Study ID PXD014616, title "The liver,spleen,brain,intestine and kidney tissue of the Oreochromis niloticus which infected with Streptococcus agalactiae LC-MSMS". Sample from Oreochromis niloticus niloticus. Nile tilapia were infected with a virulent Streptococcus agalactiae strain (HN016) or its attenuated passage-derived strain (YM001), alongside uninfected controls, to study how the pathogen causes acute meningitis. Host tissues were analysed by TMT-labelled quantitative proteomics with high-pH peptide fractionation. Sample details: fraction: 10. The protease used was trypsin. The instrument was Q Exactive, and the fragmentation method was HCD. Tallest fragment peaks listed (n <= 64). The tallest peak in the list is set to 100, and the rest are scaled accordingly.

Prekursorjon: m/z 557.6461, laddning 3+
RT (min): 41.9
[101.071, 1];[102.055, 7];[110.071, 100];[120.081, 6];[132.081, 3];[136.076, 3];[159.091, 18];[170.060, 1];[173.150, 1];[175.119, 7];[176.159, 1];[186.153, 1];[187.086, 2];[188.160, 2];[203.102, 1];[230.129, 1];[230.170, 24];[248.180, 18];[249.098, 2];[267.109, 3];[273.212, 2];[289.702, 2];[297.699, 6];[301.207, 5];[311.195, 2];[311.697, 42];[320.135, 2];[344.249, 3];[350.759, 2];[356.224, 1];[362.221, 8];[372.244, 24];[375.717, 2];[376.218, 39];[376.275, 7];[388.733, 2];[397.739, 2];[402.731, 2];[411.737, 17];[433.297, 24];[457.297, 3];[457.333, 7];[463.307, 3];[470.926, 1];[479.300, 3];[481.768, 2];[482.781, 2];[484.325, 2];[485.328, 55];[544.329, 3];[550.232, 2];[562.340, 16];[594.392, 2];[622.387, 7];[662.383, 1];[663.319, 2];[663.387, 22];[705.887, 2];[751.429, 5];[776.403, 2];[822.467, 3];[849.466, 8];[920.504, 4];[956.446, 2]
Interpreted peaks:
  376.275 y(1)
  433.297 y(2)
  562.340 y(3)
  663.387 y(4)
  849.466 y(5)
  920.504 y(6)
  301.207 b(1)
  372.244 b(2)
  485.328 b(3)
  622.387 b(4)
  311.697 b(4)++
  751.429 b(5)
  376.218 b(5)++
  822.467 b(6)
  411.737 b(6)++
  544.329 y(3)-H2O
  402.731 b(6)-H2O++
  273.212 a(1)
  344.249 a(2)
  457.333 a(3)
  594.392 a(4)
  249.098 internal HE-H2O
  267.109 internal HE
  102.055 Imm-E
  110.071 Imm-H
  159.091 Imm-W
  230.170 cleaved tag
Best candidate: (tmt)-AAIHEAWTEGK(tmt)
Estimated probability: 99%
Also possible: nothing close
Modified residues: a TMT 6/10/11-plex tag on the N-terminus and a TMT 6/10/11-plex tag on K11
Formula: C70[13C]8H121N17[15N]2O21
Monoisotopic mass: 1669.9194 Da
Mass error: -1.7 ppm
Explained intensity: 81%
Bond coverage: 10 of 10
Observed mass: 1669.916 Da